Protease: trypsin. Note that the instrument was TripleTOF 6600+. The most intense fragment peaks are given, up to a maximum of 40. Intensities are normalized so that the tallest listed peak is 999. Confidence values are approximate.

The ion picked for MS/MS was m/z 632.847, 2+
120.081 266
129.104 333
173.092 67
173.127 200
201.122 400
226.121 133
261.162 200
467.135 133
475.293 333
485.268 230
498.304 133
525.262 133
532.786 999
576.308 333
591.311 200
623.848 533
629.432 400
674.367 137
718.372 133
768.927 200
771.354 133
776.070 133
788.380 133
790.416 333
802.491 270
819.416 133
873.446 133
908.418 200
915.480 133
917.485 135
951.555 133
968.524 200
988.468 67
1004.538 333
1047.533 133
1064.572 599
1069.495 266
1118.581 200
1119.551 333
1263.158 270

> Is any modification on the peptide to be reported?
None.

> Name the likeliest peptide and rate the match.
LSFDKQATINK
Confidence in the match: very high

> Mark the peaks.
| m/z | ion |
|---|---|
| 532.786 | y9++ |
| 1064.572 | y9 |
| 623.848 | p-H2O++ |
| 201.122 | b2 |
| 129.104 | y1-H2O |
| 475.293 | y4 |
| 576.308 | y10++ |
| 790.416 | b7 |
| 1004.538 | b9 |
| 802.491 | y7 |
| 120.081 | immonium F |
| 173.127 | a2 |
| 591.311 | b5 |
| 1118.581 | b10 |
| 873.446 | b8-H2O |
| 1047.533 | y9-NH3 |
| 173.092 | AT internal |

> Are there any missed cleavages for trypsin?
1: after K5.

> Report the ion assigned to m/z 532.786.
The peak at m/z 532.786 is assigned to y9++, which represents the last 9 residues (FDKQATINK), charge 2+.

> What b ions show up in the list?
b2, b5, b7, b9 and b10.

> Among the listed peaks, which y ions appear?
y4, y7, y9 and y10.